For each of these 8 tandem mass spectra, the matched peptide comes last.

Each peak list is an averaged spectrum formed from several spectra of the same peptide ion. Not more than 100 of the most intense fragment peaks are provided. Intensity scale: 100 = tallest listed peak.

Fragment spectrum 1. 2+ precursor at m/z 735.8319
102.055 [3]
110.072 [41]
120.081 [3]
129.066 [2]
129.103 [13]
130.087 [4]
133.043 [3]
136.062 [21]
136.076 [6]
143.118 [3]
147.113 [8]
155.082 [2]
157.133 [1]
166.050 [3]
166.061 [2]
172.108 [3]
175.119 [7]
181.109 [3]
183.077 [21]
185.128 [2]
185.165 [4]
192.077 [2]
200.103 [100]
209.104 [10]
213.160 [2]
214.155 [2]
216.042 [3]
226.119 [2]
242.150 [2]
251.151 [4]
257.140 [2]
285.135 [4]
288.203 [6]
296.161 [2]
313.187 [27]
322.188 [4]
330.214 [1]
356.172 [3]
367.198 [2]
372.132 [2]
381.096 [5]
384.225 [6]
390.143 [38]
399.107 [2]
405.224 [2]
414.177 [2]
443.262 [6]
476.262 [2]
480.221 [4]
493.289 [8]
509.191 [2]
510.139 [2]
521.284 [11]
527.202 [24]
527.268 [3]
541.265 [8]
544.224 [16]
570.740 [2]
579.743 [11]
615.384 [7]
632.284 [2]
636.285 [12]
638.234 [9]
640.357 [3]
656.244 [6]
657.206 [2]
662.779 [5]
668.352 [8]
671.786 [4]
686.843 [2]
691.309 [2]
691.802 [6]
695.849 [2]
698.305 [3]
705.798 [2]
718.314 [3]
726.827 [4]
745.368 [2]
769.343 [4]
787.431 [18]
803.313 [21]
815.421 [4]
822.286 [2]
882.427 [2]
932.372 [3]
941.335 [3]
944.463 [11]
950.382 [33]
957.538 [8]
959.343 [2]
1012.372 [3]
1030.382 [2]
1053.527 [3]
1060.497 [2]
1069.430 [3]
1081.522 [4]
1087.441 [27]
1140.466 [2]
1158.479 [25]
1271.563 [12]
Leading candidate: AQIAHFFEHY[+79.9663]K (confidence 99%)
Modifications: phosphorylation on Y10
Formula: C67H92N17O19P
Calculated mass: 1469.6493 Da
Matched intensity: 82%
Source protein: Inorganic pyrophosphatase (ppa, P0A7A9)
Annotated peaks: 200.103 -> b2; 110.072 -> H immonium; 390.143 -> y2; 950.382 -> y6; 1087.441 -> y7; 313.187 -> b3; 1158.479 -> y8; 527.202 -> y3; 803.313 -> y5; 183.077 -> b2-NH3; 787.431 -> a7; 544.224 -> y7++; 129.103 -> y1-H2O; 1271.563 -> y9; 636.285 -> y9++; 579.743 -> y8++; 521.284 -> b5; 944.463 -> b8; 209.104 -> int(AH); 638.234 -> y4-H2O; 541.265 -> b9++; 668.352 -> b6; 493.289 -> a5; 147.113 -> y1; 136.076 -> Y immonium; 691.802 -> y10-NH3++; 656.244 -> y4; 384.225 -> b4; 662.779 -> b10++; 381.096 -> int(HY[+79.9663]); 322.188 -> int(IAH); 130.087 -> y1-NH3; 1081.522 -> b9; 285.135 -> int(HF); 726.827 -> precursor-H2O++; 815.421 -> b7; 356.172 -> int(AHF); 640.357 -> a6; 120.081 -> F immonium; 102.055 -> E immonium; 216.042 -> Y(ph) immonium; 181.109 -> int(AH-CO); 172.108 -> a2; 1069.430 -> y7-H2O; 932.372 -> y6-H2O; 1053.527 -> a9; 1140.466 -> y8-H2O; 296.161 -> b3-NH3; 686.843 -> precursor-H3PO4++; 242.150 -> int(QI); 257.140 -> int(HF-CO); 691.309 -> y10-H2O++; 570.740 -> y8-H2O++; 509.191 -> y3-H2O; 414.177 -> int(FEH); 510.139 -> int(EHY[+79.9663]); 657.206 -> int(FEHY[+79.9663]); 367.198 -> b4-NH3; 185.128 -> int(IA); 214.155 -> int(QI-CO); 372.132 -> y2-H2O; 157.133 -> int(IA-CO)

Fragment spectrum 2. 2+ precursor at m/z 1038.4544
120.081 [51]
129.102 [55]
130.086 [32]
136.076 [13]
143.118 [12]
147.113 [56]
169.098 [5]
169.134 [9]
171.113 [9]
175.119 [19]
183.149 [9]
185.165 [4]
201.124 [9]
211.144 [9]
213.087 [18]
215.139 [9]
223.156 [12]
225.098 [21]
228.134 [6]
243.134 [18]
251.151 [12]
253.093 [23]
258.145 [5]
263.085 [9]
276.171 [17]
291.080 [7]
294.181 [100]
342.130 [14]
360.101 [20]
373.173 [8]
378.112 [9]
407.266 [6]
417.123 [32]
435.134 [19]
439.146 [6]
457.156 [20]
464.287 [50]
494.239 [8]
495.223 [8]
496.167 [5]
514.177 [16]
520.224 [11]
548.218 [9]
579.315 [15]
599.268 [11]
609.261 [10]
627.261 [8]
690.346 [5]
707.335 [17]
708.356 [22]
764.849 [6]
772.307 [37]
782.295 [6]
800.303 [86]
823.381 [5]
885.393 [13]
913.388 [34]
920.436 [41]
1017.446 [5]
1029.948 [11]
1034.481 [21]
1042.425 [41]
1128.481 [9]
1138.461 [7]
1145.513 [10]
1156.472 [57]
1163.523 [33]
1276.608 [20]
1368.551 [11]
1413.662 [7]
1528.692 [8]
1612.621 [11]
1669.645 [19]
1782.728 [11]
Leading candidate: C[+39.9949]FSGIDHIENPDEDGIFK (confidence 99%)
Modifications: cyclised carbamidomethylation on C1
Calculated mass: 2074.8942 Da
Matched intensity: 92%
Source protein: Cytoplasmic alpha-amylase (amyA, P26612)
Annotated peaks: 294.181 -> y2; 800.303 -> b7; 1156.472 -> b10; 147.113 -> y1; 129.102 -> y1-H2O; 120.081 -> F immonium; 464.287 -> y4; 1042.425 -> b9; 920.436 -> y8; 772.307 -> a7; 913.388 -> b8; 1163.523 -> y10; 417.123 -> b4-H2O; 130.086 -> y1-NH3; 253.093 -> int(DH); 708.356 -> y6; 225.098 -> int(DH-CO); 1034.481 -> y9; 360.101 -> b3-H2O; 1276.608 -> y11; 457.156 -> int(PDED); 1669.645 -> b15; 435.134 -> b4; 243.134 -> int(IE); 213.087 -> int(PD); 276.171 -> y2-H2O; 707.335 -> y12++; 514.177 -> int(PDEDG); 579.315 -> y5; 342.130 -> int(PDE); 885.393 -> a8; 143.118 -> int(GI-CO); 223.156 -> int(HI-CO); 251.151 -> int(HI); 1368.551 -> b12; 1612.621 -> b14; 520.224 -> a5; 1029.948 -> precursor-NH3++; 1782.728 -> b16; 1145.513 -> y10-H2O; 548.218 -> b5; 378.112 -> b3; 215.139 -> int(IE-CO); 171.113 -> int(GI); 1128.481 -> a10; 263.085 -> a2; 494.239 -> int(HIEN); 373.173 -> int(SGID); 495.223 -> int(DHIE); 1528.692 -> y13; 627.261 -> b11++; 1413.662 -> y12; 1138.461 -> b10-H2O; 291.080 -> b2; 782.295 -> b7-H2O; 764.849 -> y13++; 407.266 -> y3; 258.145 -> int(SGI); 823.381 -> y7; 1017.446 -> y9-NH3; 690.346 -> y6-H2O

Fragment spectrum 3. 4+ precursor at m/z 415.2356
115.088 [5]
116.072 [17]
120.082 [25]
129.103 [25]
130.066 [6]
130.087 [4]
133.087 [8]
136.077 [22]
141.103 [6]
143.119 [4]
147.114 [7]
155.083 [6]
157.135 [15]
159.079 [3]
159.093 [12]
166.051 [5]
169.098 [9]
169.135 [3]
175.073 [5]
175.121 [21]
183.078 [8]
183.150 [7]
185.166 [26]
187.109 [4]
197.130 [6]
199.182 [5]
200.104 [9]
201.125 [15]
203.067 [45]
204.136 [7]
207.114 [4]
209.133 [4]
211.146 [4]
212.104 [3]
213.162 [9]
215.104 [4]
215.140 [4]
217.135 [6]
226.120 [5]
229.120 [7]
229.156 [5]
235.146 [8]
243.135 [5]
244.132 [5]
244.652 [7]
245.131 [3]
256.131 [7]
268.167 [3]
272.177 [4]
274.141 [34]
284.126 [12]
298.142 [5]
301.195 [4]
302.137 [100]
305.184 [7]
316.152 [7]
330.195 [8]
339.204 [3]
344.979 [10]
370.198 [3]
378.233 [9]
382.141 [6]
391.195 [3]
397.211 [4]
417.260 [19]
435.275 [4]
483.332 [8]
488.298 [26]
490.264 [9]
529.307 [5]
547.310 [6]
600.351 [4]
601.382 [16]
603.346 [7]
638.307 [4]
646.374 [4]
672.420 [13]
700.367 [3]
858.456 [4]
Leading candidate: AQMDKLWLALAGGKR (confidence 90%)
Modifications: none
Formula: C74H124N22O19S
Calculated mass: 1656.9134 Da
Matched intensity: 18%
Source protein: Cell division protein ZapE (zapE, P64612)
Annotated peaks: 488.298 -> y5; 175.121 -> y1; 417.260 -> y4; 601.382 -> y6; 672.420 -> y7; 159.093 -> W immonium; 200.104 -> b2; 183.078 -> b2-NH3; 244.652 -> y5++; 301.195 -> y6++; 209.133 -> y4++

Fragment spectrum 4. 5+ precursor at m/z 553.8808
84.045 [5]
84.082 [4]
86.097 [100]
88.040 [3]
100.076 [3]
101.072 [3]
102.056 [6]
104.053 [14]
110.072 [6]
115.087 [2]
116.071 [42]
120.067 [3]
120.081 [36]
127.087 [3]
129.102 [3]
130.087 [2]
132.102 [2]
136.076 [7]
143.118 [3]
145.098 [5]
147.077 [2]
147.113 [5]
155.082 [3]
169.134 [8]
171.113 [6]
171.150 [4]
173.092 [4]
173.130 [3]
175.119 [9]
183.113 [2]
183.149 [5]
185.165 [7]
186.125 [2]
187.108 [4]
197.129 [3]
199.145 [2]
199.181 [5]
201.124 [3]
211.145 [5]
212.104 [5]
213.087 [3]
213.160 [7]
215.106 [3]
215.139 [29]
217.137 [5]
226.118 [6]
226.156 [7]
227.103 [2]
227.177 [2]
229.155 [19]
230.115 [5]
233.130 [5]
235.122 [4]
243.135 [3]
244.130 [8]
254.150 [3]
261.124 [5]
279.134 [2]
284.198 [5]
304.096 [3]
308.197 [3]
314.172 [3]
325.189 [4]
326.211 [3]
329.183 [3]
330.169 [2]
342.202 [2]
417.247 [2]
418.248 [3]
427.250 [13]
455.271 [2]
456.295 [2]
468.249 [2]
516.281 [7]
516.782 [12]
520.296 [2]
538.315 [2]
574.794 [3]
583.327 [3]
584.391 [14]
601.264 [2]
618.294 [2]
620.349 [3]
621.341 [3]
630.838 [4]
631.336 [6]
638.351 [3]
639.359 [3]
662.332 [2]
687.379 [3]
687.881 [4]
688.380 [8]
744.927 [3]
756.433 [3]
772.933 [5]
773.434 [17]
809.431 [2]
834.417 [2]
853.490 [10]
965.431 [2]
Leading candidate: ATPHINAEMGDFADVVLMPGDPLRAK (confidence 90%)
Modifications: none
Formula: C121H193N33O37S2
Calculated mass: 2764.3677 Da
Matched intensity: 40%
Source protein: Purine nucleoside phosphorylase DeoD-type (deoD, P0ABP8)
Annotated peaks: 86.097 -> L/I immonium; 120.081 -> F immonium; 584.391 -> y5; 104.053 -> M immonium; 427.250 -> y8++; 853.490 -> y8; 102.056 -> E immonium; 110.072 -> H immonium; 145.098 -> a2; 84.045 -> E-H2O immonium; 147.113 -> y1; 173.092 -> b2; 84.082 -> K-NH3 immonium; 155.082 -> b2-H2O; 201.124 -> y2-NH3; 88.040 -> D immonium; 129.102 -> y1-H2O; 418.248 -> y8-H2O++; 756.433 -> y7; 304.096 -> int(MGD); 314.172 -> int(DVV); 130.087 -> y1-NH3; 662.332 -> int(PHINAE); 834.417 -> b8; 520.296 -> b5; 965.431 -> b9

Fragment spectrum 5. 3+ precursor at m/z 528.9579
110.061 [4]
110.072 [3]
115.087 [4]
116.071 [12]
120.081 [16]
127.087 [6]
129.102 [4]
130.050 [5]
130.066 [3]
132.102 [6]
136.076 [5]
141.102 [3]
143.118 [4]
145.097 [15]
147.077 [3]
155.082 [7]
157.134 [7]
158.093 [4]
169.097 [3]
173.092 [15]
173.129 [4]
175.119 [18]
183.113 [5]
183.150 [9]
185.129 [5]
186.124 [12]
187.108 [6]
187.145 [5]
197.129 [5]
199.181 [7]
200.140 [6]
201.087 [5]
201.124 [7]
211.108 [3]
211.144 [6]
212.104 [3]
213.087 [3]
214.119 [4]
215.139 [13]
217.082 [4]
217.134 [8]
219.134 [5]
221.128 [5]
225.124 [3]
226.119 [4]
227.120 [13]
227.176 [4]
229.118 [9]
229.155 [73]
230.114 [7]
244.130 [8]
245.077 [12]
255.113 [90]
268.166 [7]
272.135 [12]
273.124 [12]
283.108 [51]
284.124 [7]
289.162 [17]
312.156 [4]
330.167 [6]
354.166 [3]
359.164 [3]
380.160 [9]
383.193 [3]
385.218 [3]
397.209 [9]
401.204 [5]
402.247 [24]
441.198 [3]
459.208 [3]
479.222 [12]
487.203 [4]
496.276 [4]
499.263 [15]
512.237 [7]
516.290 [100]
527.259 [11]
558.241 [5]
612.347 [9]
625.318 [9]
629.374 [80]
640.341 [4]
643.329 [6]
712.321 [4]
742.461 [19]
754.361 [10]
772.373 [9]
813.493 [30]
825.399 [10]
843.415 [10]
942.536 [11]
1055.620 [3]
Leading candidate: ATLDELEALLNINR (confidence 99%)
Modifications: none
Formula: C68H117N19O24
Calculated mass: 1583.8519 Da
Matched intensity: 53%
Annotated peaks: 516.290 -> y4; 629.374 -> y5; 813.493 -> y7; 402.247 -> y3; 742.461 -> y6; 175.119 -> y1; 289.162 -> y2; 499.263 -> y4-NH3; 145.097 -> a2; 173.092 -> b2; 215.139 -> int(TL); 245.077 -> int(DE); 272.135 -> y2-NH3; 942.536 -> y8; 825.399 -> b8-H2O; 754.361 -> b7-H2O; 843.415 -> b8; 625.318 -> b6-H2O; 229.118 -> int(LD); 612.347 -> y5-NH3; 772.373 -> b7; 157.134 -> int(AL-CO); 268.166 -> b3-H2O; 512.237 -> b5-H2O; 201.124 -> int(LD-CO); 199.181 -> int(LL-CO); 155.082 -> b2-H2O; 643.329 -> b6; 330.167 -> int(TLD); 197.129 -> int(TL-H2O); 187.145 -> int(TL-CO); 185.129 -> int(AL); 401.204 -> b4; 201.087 -> int(EA); 487.203 -> int(DELE); 217.082 -> int(DE-CO); 158.093 -> y1-NH3; 312.156 -> int(TLD-H2O); 227.176 -> int(LL); 459.208 -> int(TLDE); 1055.620 -> y9; 385.218 -> y3-NH3; 383.193 -> b4-H2O

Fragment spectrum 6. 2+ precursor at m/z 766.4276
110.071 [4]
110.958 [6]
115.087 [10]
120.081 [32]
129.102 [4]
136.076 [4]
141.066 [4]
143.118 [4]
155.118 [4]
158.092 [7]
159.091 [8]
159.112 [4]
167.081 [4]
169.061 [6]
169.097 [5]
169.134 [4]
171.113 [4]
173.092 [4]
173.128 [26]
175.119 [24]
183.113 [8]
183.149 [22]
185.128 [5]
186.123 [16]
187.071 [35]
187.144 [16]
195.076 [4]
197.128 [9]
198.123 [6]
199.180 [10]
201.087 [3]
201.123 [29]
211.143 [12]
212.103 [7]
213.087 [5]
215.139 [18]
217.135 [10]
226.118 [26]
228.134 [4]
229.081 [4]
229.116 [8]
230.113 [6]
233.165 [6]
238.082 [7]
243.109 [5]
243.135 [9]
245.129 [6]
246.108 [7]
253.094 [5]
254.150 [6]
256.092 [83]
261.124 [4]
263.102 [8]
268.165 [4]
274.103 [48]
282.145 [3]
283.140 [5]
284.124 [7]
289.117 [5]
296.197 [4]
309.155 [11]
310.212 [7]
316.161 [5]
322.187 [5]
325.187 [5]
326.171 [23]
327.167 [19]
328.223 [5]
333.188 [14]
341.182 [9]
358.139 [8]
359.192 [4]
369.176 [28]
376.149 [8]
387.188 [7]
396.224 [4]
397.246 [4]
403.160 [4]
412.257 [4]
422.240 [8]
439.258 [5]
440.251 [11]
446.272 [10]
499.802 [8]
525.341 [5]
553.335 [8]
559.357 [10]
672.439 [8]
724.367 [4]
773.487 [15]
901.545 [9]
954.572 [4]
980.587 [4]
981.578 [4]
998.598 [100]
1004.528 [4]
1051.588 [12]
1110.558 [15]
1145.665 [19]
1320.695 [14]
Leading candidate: DASLFPQTLLIGTR (confidence 99%)
Modifications: none
Formula: C69H114N18O21
Calculated mass: 1530.8406 Da
Matched intensity: 66%
Annotated peaks: 998.598 -> y9; 256.092 -> b3-H2O; 274.103 -> b3; 187.071 -> b2; 120.081 -> F immonium; 201.123 -> int(SL); 369.176 -> b4-H2O; 173.128 -> int(SL-CO); 226.118 -> int(PQ); 175.119 -> y1; 1145.665 -> y10; 327.167 -> int(PQT); 215.139 -> int(TL); 187.144 -> int(TL-CO); 773.487 -> y7; 333.188 -> y3; 440.251 -> int(PQTL); 309.155 -> int(PQT-H2O); 446.272 -> y4; 217.135 -> int(FP-CO); 559.357 -> y5; 197.128 -> int(TL-H2O); 901.545 -> y8; 553.335 -> int(PQTLL); 672.439 -> y6; 499.802 -> y9++; 183.113 -> int(SL-H2O); 387.188 -> b4; 212.103 -> int(QT-H2O); 246.108 -> a3; 310.212 -> int(TLL-H2O); 158.092 -> y1-NH3; 169.061 -> b2-H2O; 245.129 -> int(FP); 230.113 -> int(QT); 198.123 -> int(PQ-CO); 316.161 -> y3-NH3; 328.223 -> int(TLL); 981.578 -> y9-NH3; 143.118 -> int(IG-CO); 171.113 -> int(IG); 359.192 -> a4; 980.587 -> y9-H2O

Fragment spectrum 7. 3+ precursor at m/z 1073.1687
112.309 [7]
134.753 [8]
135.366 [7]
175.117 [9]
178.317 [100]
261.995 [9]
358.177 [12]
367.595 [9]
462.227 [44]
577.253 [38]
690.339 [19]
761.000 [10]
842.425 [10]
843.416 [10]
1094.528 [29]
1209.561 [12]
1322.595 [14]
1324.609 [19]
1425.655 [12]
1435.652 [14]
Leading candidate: DIKEQEVYMGEIPLM[+15.9949]TDN[+0.9840]GTFVIN[+0.9840]GTER (confidence 90%)
Modifications: oxidation on M15, deamidation on N18 and deamidation on N24
Formula: C138H217N33O51S2
Calculated mass: 3216.4843 Da
Matched intensity: 62%
Source protein: DNA-directed RNA polymerase subunit beta (rpoB, P0A8V2)
Annotated peaks: 462.227 -> y4; 577.253 -> y5; 1094.528 -> y10; 1324.609 -> y12; 690.339 -> y6; 1322.595 -> b11; 1435.652 -> b12; 1209.561 -> y11; 1425.655 -> y13; 358.177 -> int(PLM[+15.9949]); 843.416 -> y15++; 842.425 -> b7; 175.117 -> y1

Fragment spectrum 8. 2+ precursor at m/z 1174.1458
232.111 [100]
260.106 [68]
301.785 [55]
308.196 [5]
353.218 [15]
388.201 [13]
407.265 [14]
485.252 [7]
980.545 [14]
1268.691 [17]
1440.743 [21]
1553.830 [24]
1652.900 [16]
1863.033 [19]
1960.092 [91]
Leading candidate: C[+57.0215]VKPPIVIGDISRPAPITVEW (confidence 90%)
Modifications: carbamidomethylation on C1
Formula: C108H175N27O29S
Calculated mass: 2346.2770 Da
Matched intensity: 85%
Source protein: 5-methyltetrahydropteroyltriglutamate--homocysteine methyltransferase (metE, P25665)
Annotated peaks: 232.111 -> a2; 1960.092 -> y18; 260.106 -> b2; 1553.830 -> y14; 1440.743 -> y13; 1863.033 -> y17; 1268.691 -> y11; 1652.900 -> y15; 407.265 -> int(PPIV); 980.545 -> y18++; 388.201 -> b3; 485.252 -> b4; 308.196 -> int(PPI)

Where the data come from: The sample material stems from Escherichia coli. Which fragmentation method? HCD.